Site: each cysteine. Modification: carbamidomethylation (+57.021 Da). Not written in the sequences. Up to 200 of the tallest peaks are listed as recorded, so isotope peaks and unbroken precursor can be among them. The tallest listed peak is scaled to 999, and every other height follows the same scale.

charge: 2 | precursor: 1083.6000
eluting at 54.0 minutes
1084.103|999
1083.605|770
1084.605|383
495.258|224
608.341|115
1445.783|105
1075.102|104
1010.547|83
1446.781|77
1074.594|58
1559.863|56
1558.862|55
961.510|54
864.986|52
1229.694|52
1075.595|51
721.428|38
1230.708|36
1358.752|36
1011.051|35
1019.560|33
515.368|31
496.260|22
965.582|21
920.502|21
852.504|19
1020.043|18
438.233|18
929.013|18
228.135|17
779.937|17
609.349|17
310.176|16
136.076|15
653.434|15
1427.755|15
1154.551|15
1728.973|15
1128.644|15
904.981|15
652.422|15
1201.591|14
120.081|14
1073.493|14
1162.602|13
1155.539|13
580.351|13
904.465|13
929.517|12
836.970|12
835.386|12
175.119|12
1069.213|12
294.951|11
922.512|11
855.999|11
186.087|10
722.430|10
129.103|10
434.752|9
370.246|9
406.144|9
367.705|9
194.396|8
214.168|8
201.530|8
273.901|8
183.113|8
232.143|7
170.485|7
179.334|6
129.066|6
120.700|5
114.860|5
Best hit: [-17.0265]-QVVQGLLSETYLEAHRIVK, near certain
Monoisotopic mass: 2165.1845 Da
Explained intensity: 91%
Backbone bonds with an ion: 14 of 18
Source protein: DNA replication licensing factor MCM7 (MCM7, P33993)
Species: Homo sapiens
Observed mass: 2165.185 Da
Residues whose order the peaks leave open: Q1-V3, E13-A14, I17-V18
Peak assignments: 515.368 -> y4; 652.422 -> y5; 852.504 -> y7; 965.582 -> y8; 1128.644 -> y9; 1229.694 -> y10; 1358.752 -> y11; 1445.783 -> y12; 1558.862 -> y13; 779.937 -> y13^2+; 1728.973 -> y15; 864.986 -> y15^2+; 929.013 -> y16^2+; 310.176 -> b3; 438.233 -> b4; 495.258 -> b5; 608.341 -> b6; 721.428 -> b7; 1201.591 -> b11; 904.465 -> b16^2+; 1010.547 -> b18^2+; 129.103 -> y1-H2O; 1427.755 -> y12-H2O; 920.502 -> y16-NH3^2+; 1019.560 -> y18-NH3^2+; 183.113 -> a2; 1074.594 -> precursor-H2O^2+; 1075.102 -> precursor-NH3^2+; 1083.605 -> precursor^2+; 186.087 -> internal-QG; 228.135 -> internal-VQ; 136.076 -> Imm-Y; 496.260 -> b5 M+1; 609.349 -> b6 M+1; 722.430 -> b7 M+1; 929.517 -> y16^2+ M+1; 1011.051 -> b18^2+ M+1; 1075.595 -> precursor-NH3^2+ M+1; 1084.103 -> precursor^2+ M+1; 1084.605 -> precursor^2+ M+2; 1230.708 -> y10 M+1; 1446.781 -> y12 M+1; 1559.863 -> y13 M+1

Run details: The specimen is from Homo sapiens. Proteins were subjected to digestion with trypsin. Precursors were fragmented using HCD.